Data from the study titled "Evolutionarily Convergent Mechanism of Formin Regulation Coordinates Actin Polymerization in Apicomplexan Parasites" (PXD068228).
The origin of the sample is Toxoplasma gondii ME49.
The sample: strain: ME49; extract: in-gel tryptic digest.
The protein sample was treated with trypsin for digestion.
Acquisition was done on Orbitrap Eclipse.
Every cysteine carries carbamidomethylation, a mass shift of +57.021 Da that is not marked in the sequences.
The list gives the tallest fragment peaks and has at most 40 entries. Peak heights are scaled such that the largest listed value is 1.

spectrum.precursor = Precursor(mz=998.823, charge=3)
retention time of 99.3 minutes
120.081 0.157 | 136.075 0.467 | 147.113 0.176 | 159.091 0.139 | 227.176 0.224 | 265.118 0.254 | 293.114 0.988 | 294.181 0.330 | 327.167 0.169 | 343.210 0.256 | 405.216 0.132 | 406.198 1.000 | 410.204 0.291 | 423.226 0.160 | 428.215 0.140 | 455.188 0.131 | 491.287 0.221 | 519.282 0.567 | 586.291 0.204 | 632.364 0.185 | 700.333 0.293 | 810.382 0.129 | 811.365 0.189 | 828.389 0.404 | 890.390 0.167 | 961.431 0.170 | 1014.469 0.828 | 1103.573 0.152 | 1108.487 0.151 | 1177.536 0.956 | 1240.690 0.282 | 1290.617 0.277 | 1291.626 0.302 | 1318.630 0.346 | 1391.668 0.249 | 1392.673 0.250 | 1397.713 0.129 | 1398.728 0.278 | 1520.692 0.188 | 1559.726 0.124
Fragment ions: 120.081 -> imm. F | 136.075 -> imm. Y | 147.113 -> y1 | 159.091 -> imm. W | 227.176 -> int LI | 265.118 -> a2 | 293.114 -> b2 | 294.181 -> y2 | 327.167 -> int PTQ | 405.216 -> y3-H2O | 406.198 -> b3 | 423.226 -> y3 | 428.215 -> int PTQT | 491.287 -> a4 | 519.282 -> b4 | 586.291 -> y4 | 632.364 -> b5 | 700.333 -> y5 | 810.382 -> y6-H2O | 811.365 -> y6-NH3 | 828.389 -> y6 | 1014.469 -> y7 | 1103.573 -> b10 | 1177.536 -> y8 | 1290.617 -> y9 | 1291.626 -> y9 13C | 1391.668 -> y10 | 1392.673 -> y10 13C
Match: YELIIQGTNASSPTQTLYWQNYEFK (near certain, 99%)
Modified residues: none; Calculated monoisotopic mass: 2993.4447 Da; Share of listed intensity explained: 79%; Bonds covered: 15 of 24; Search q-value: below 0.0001; Species: Toxoplasma gondii